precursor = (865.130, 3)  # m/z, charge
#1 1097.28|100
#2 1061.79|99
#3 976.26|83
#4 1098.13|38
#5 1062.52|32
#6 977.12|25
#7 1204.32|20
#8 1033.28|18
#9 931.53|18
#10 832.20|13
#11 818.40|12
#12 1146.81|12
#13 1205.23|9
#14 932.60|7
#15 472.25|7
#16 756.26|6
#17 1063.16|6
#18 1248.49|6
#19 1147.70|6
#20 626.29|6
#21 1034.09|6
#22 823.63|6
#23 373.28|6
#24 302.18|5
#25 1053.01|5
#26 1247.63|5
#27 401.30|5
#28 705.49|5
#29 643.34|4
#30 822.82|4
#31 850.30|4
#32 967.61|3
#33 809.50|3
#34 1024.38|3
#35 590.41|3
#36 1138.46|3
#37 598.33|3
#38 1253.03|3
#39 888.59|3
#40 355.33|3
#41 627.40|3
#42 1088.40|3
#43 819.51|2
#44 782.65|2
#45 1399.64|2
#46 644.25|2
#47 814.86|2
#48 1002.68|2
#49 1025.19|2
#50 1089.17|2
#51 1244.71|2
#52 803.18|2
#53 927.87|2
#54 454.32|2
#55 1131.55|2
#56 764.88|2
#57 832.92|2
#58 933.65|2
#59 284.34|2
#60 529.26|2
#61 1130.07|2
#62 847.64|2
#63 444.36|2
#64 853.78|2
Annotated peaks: {"y6": 590.41, "y7": 705.49, "y8": 818.40, "y9": 931.53, "y14^2": 756.26, "y18^2": 976.26, "y19^2": 1033.28, "y20^2": 1061.79, "y21^2": 1097.28, "y22^2": 1146.81, "y23^2": 1204.32, "y24^2": 1247.63, "b4": 401.30, "b6": 529.26, "b7": 643.34, "b17^2": 888.59, "b19^2": 1002.68, "b16^2 or y24^3": 832.20, "b7 13C": 644.25, "y8 13C": 819.51, "y9 13C": 932.60}
Putative peptide: VSDVAGNPETLIEHSIIIDTVATAK, 99%
Modifications: none
Monoisotopic mass: 2592.3647 Da
Matched intensity: 64%
Bonds covered: 12 of 24
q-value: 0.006
Measured neutral mass: 2592.368 Da

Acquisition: The study covers Bathymodiolus thermophilus and Bathymodiolus azoricus. Experimental condition: material: gill tissue. The protease here was trypsin. Fragments were measured at unit resolution, so match them within 0.5 m/z.